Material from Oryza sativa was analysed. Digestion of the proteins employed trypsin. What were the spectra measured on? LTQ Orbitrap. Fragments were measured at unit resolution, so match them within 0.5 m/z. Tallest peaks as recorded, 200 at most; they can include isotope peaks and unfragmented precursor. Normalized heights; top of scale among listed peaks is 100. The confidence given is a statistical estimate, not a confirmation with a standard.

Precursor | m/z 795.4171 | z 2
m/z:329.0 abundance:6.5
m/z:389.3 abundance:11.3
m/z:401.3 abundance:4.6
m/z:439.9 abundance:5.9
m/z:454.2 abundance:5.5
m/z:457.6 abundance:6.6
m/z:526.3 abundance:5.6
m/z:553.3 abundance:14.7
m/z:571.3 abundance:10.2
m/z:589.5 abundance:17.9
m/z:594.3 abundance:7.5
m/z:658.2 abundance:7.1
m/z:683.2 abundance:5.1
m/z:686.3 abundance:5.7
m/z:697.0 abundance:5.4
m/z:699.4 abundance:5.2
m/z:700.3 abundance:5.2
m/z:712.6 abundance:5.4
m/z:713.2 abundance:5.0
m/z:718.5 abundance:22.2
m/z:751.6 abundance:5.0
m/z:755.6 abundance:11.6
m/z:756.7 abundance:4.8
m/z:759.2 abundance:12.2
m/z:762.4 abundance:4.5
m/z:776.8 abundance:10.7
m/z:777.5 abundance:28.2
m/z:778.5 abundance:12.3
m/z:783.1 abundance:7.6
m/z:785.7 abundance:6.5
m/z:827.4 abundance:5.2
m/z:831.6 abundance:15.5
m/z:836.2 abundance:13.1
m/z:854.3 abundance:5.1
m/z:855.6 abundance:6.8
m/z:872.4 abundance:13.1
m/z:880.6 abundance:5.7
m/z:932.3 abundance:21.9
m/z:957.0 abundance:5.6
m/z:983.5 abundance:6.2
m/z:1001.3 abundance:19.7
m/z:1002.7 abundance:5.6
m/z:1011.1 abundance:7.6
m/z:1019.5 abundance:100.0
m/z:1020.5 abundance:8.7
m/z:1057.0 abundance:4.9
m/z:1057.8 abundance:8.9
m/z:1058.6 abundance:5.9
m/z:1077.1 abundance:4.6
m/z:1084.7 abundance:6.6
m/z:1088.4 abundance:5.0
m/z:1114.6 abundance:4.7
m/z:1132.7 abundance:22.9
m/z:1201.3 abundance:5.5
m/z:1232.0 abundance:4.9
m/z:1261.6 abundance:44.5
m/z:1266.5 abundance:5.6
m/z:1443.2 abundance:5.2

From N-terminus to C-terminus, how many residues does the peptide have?
Peptide length = 15 residues.

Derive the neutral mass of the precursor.
1588.820 Da, from (m/z − 1.00728) × 2.

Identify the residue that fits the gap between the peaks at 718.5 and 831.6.
Between the peaks lies a gap of 113.1, matching leucine or isoleucine (L/I), for which the residue mass is 113.1.

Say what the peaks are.
389.3: y3, 589.5: y5, 718.5: y6, 831.6: y7, 932.3: y8, 1019.5: y9, 1132.7: y10, 1261.6: y11, 329.0: b4, 658.2: b7, 759.2: b8, 872.4: b9, 1001.3: b10, 1088.4: b11, 1114.6: y10-H2O, 553.3: b6-H2O, 854.3: b9-H2O, 983.5: b10-H2O, 571.3: b6 or y5-H2O, 1020.5: y9 13C

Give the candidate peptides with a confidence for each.
GDGVEISTLESLLEK (high, 99%)